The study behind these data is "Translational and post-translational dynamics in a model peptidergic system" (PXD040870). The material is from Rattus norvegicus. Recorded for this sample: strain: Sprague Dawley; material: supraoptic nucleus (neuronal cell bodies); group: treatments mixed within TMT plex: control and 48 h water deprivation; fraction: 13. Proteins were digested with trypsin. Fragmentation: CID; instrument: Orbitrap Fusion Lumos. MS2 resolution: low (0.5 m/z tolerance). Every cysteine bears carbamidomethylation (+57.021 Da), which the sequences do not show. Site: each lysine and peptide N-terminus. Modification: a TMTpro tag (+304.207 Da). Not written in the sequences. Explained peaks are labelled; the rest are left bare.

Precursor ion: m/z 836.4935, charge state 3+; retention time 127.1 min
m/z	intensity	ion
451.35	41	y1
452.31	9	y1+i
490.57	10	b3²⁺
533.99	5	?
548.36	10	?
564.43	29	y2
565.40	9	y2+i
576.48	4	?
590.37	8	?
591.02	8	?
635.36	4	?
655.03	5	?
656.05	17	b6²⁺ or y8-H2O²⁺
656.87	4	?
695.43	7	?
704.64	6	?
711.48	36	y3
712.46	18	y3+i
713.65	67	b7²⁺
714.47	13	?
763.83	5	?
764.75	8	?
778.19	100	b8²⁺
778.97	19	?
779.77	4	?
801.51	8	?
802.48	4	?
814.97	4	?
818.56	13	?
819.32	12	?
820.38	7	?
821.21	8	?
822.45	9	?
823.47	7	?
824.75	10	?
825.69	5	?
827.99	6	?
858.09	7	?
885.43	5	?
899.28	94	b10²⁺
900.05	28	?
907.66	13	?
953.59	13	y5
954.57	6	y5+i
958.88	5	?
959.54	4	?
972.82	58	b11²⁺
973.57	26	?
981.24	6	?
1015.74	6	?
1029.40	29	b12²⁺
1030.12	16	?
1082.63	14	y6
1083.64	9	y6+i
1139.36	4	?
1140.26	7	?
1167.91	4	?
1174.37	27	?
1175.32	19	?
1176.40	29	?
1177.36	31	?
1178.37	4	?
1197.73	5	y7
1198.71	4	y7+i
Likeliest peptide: KIESLMDEIEFLK
Certainty: confident, 99%
Next best: n/a
PTMs: only the fixed ones
Formula: C96[13C]21H194N18[15N]6O32S
Monoisotopic mass: 2506.4538 Da
Precursor mass error: +1.9 ppm
Matched intensity: 56%
Cleavages seen: 7 of 12
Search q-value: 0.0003
From protein: Peripherin (Prph, P21807)
Position in protein: 214-226
Organism: Rattus norvegicus